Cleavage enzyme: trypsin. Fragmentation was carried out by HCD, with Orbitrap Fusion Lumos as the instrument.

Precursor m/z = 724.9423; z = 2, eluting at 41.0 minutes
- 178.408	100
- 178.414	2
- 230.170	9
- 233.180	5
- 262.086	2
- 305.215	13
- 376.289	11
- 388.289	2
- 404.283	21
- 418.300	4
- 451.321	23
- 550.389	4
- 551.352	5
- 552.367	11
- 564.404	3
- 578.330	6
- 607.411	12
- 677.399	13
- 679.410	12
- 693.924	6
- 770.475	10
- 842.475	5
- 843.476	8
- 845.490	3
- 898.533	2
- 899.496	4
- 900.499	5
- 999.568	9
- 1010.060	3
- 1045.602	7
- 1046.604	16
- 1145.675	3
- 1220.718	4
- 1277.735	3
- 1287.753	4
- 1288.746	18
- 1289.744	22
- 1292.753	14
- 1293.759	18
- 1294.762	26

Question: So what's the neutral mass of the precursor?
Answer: Taking the proton mass 1.00728 off the m/z and then multiplying by 2 gives 1447.870 Da.

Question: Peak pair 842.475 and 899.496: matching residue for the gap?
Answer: The difference is 57.021, which corresponds to glycine (G), residue mass 57.021.

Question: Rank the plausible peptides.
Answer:
1. (tmtpro)-VFQYGVK(tmtpro) [confident]

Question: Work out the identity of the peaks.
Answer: 305.215 -> intact tag, 376.289 -> a1, 404.283 -> b1, 451.321 -> y1, 550.389 -> y2, 551.352 -> b2, 607.411 -> y3, 679.410 -> b3, 770.475 -> y4, 842.475 -> b4, 898.533 -> y5, 899.496 -> b5, 1045.602 -> y6

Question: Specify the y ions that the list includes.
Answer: y1, y2, y3, y4, y5 and y6.

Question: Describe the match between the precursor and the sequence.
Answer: The deviation from the calculated m/z of 724.9415 is +1.1 ppm.